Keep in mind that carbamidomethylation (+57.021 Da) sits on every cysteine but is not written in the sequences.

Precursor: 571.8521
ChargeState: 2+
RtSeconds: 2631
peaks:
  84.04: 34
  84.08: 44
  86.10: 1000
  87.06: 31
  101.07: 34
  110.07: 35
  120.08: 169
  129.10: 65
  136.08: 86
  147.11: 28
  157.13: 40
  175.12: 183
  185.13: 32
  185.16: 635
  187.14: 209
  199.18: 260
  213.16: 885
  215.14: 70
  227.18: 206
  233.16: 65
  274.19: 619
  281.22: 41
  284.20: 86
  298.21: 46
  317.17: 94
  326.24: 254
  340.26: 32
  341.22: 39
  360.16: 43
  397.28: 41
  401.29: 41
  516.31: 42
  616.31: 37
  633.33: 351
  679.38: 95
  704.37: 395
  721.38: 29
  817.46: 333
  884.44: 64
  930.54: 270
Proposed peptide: VLLIAPFDVR, confident
Modifications: none
Molecular formula: C55H91N13O13
Calculated monoisotopic mass: 1141.6859 Da
Bonds covered: 6 of 9
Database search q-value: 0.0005
Organism: Methanothermobacter thermautotrophicus
Neutral mass: 1141.690 Da
Stretches of unproven order: V1-L2, P6-D8
Marked peaks: 175.12 = y1, 274.19 = y2, 633.33 = y5, 317.17 = y5++, 704.37 = y6, 817.46 = y7, 930.54 = y8, 213.16 = b2, 326.24 = b3, 616.31 = y5-NH3, 185.16 = a2, 157.13 = internal IA-CO, 185.13 = internal IA, 199.18 = internal LL-CO, 227.18 = internal LL, 298.21 = internal LIA, 340.26 = internal LLI, 360.16 = internal PFD, 86.10 = L/I immonium, 120.08 = F immonium

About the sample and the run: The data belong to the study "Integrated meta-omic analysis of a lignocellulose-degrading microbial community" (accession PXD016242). A cellulose-degrading, methane-producing microbial consortium (SEM1b) enriched from a biogas reactor was grown on spruce cellulose and sampled over its life cycle at eight time points in triplicate flasks. Metaproteomics, with metatranscriptomics and metabolomics, was used to estimate absolute protein and RNA levels and protein-to-RNA ratios per population over time. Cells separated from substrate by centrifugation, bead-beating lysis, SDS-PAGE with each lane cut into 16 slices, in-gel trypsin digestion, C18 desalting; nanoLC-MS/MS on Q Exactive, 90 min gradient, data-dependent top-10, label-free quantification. Experimental condition: organism: SEM1b microbial consortium (Ruminiclostridium thermocellum, Coprothermobacter proteolyticus, Methanothermobacter thermautotrophicus and others); material: cells from culture; medium: spruce cellulose medium; time: 13 h. The proteins underwent trypsin digestion. The spectra come from Q Exactive, and fragmentation was by HCD.